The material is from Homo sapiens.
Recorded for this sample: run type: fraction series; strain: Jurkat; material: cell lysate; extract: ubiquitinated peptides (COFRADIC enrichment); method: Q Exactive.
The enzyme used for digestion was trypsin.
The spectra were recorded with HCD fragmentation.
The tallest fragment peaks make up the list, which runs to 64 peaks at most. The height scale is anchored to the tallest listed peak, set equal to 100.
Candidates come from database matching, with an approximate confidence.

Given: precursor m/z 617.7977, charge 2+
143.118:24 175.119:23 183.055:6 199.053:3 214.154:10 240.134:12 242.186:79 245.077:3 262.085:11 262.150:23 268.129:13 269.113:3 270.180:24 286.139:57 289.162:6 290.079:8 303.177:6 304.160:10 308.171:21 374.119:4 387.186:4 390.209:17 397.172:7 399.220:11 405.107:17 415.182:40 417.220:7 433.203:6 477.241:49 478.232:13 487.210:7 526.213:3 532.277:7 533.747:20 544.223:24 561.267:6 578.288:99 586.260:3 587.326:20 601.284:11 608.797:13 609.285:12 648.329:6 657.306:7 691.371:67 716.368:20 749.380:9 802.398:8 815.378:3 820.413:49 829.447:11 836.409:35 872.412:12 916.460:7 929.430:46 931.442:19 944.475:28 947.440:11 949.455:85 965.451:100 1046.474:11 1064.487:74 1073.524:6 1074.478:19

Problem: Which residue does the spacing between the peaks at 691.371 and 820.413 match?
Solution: The gap amounts to 129.042; the matching residue is glutamate (E) at residue mass 129.043.

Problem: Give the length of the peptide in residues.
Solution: Residue count: 10.

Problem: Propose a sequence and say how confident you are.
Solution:
  (+42.01)-KDEELTSSQR (confidence 0.95)

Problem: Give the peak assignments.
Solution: a1 at 143.118, y1 at 175.119, internal-DE at 245.077, b2-H2O at 268.129, b2-NH3 at 269.113, b2 at 286.139, y2 at 303.177, internal-DEE at 374.119, a3 at 387.186, y3 at 390.209, b3-H2O at 397.172, b3 at 415.182, y4 at 477.241, b4-H2O at 526.213, b4 at 544.223, y5-NH3 at 561.267, y5 at 578.288, parent-H2O^2+ at 608.797, parent-NH3^2+ at 609.285, b5 at 657.306, y6 at 691.371, y7-H2O at 802.398, y7 at 820.413, y8-H2O at 931.442, y8 at 949.455, y9-H2O at 1046.474, y9 at 1064.487

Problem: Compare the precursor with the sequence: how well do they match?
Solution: The error is -2.3 ppm, given a calculated m/z of 617.7991.